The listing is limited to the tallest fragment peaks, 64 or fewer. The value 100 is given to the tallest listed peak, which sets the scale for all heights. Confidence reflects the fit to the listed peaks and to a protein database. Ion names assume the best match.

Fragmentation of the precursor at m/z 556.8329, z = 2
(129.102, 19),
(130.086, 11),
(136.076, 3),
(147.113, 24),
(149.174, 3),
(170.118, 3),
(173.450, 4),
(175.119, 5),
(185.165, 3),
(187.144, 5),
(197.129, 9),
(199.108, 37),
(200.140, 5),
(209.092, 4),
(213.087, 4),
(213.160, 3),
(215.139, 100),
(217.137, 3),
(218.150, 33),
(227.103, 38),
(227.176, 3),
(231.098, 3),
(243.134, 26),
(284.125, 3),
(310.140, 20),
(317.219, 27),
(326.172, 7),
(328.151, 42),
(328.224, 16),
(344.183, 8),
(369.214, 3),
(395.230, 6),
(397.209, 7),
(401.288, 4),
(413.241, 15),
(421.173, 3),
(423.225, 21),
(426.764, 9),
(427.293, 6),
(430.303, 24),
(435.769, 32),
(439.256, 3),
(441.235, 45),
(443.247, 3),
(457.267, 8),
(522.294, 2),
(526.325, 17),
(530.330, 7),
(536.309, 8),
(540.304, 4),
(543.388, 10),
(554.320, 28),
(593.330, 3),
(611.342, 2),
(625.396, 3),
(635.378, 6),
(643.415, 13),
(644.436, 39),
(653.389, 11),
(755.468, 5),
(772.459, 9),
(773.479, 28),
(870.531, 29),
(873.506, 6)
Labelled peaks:
147.113	y1 +K
218.150	y2 +A
317.219	y3 +V
430.303	y4 +I
543.388	y5 +I
644.436	y6 +T
773.479	y7 +E
870.531	y8 +P
435.769	y8^2
243.134	b2 +LE
129.102	y1-H2O
130.086	y1-NH3
200.140	y2-H2O
755.468	y7-H2O
426.764	y8-H2O^2
215.139	a2
185.165	int. IV-CO
199.108	int. EP-CO
209.092	int. EP-H2O
213.087	int. ET-H2O
213.160	int. IV
227.103	int. EP
227.176	int. II
231.098	int. ET
310.140	int. PET-H2O
326.172	int. ETI-H2O
328.151	int. PET
328.224	int. TII
344.183	int. ETI
427.293	int. TIIV
441.235	int. PETI
457.267	int. ETII
554.320	int. PETII
653.389	int. PETIIV
Candidate: LEPETIIVAK
Match confidence: 0.99
Mods: none
Error: +2.1 ppm
Intensity explained: 79%
Cleavages seen: 8 of 9
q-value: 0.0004
From protein: Phosphoenolpyruvate-protein phosphotransferase (ptsP, D5RFR8)
Taxon: Fusobacterium nucleatum
Neutral mass: 1111.651 Da

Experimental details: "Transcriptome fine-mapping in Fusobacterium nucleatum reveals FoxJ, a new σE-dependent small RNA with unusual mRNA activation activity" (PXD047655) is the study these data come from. Sample species: Fusobacterium nucleatum subsp. nucleatum ATCC 23726. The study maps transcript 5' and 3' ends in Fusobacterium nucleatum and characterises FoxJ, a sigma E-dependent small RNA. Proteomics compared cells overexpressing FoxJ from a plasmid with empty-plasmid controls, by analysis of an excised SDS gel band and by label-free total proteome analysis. Digest: trypsin. Precursors were fragmented using HCD; instrument: Orbitrap Fusion.